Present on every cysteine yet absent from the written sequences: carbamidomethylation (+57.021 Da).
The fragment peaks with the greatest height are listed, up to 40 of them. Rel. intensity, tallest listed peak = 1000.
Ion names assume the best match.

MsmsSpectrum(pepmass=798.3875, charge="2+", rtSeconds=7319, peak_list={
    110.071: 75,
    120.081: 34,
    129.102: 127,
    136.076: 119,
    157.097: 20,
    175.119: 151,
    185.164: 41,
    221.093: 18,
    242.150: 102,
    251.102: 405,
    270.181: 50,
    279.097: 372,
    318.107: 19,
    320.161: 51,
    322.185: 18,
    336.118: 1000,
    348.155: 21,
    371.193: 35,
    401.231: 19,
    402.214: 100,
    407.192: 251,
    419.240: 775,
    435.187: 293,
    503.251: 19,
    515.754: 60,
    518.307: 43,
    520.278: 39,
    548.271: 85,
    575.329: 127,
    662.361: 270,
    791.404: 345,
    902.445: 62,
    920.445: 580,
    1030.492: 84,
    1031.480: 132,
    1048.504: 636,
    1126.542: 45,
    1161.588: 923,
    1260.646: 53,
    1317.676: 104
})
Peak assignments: 120.081 is F immonium, 129.102 is GV-28 internal, 136.076 is Y immonium, 157.097 is GV internal, 175.119 is y1, 221.093 is YG internal, 242.150 is LQ internal, 251.102 is a2, 270.181 is GVL internal, 279.097 is b2, 318.107 is b3-18, 320.161 is YGV internal, 322.185 is y2, 336.118 is b3, 371.193 is LQE internal, 401.231 is y3-18, 402.214 is y3-17, 407.192 is a4, 419.240 is y3, 435.187 is b4, 515.754 is y9-18^2, 518.307 is y4, 520.278 is a5, 548.271 is b5, 575.329 is y5, 662.361 is y6, 791.404 is y7, 920.445 is y8, 1030.492 is y9-18, 1031.480 is y9-17, 1048.504 is y9, 1161.588 is y10, 1260.646 is y11, 1317.676 is y12
Candidates, best first:
1) DYGVLQEESGVPFR [confident, 99%]
PTMs: none; Monoisotopic mass: 1594.7627 Da; Intensity explained: 97%; Cleavages seen: 12 of 13; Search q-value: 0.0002; Order taken from the database: D1-Y2

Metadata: Sample organism: Aedes aegypti aegypti. Sample conditions: material: eggshell from mature ovarian follicles; extract: 6 M guanidine hydrochloride extraction, gel band; time: 4 days after blood meal. The protease here was trypsin. Recorded on Q Exactive Plus.